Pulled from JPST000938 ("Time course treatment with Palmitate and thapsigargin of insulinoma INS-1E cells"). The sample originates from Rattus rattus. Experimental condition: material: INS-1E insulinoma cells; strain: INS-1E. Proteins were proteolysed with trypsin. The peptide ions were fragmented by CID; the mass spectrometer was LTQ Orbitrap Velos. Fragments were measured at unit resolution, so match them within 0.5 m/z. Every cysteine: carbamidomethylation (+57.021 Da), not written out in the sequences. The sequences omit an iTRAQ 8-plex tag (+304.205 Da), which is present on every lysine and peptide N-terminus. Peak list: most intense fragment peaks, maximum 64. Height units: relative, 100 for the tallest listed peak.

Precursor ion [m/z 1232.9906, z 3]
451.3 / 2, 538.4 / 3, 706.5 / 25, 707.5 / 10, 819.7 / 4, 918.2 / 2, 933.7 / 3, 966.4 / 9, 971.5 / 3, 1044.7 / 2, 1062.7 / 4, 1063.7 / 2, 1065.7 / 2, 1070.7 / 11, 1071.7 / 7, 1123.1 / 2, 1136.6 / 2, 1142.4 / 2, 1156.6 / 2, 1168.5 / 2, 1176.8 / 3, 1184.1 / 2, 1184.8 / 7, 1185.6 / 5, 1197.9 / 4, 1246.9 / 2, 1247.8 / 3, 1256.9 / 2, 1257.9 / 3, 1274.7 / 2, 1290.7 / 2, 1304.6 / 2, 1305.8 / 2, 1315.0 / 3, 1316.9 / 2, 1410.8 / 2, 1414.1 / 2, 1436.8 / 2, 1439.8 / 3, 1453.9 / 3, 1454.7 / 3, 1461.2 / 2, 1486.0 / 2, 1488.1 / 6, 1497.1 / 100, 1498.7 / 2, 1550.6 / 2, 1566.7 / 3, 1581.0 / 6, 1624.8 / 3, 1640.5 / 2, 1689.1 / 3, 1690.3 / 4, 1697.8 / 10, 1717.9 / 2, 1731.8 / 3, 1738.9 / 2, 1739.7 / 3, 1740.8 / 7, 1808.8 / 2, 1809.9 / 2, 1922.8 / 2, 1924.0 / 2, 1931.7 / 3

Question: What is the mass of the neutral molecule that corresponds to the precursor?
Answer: 3695.950 Da, i.e. (m/z − 1.00728) × 3.

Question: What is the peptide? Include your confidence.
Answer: VYGSFLVNPESGYNVSLLYDLENLPASK
Probability: 99%

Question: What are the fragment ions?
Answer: 451.3: y1 +K, 538.4: y2 +S, 706.5: y4 +PA, 819.7: y5 +L, 1062.7: y7 +EN, 1290.7: y9 +DL, 1453.9: y10 +Y, 971.5: b6, 1070.7: b7 +V, 1184.8: b8 +N, 1410.8: b10 +PE, 1717.9: b13 +SGY, 966.4: b15^2 +NV, 1439.8: b23^2, 1436.8: y10-NH3, 707.5: y4 isotope, 1063.7: y7 isotope, 1071.7: b7 isotope, 1185.6: b8 isotope, 1454.7: y10 isotope

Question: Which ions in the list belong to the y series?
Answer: y1, y2, y4, y5, y7, y9 and y10.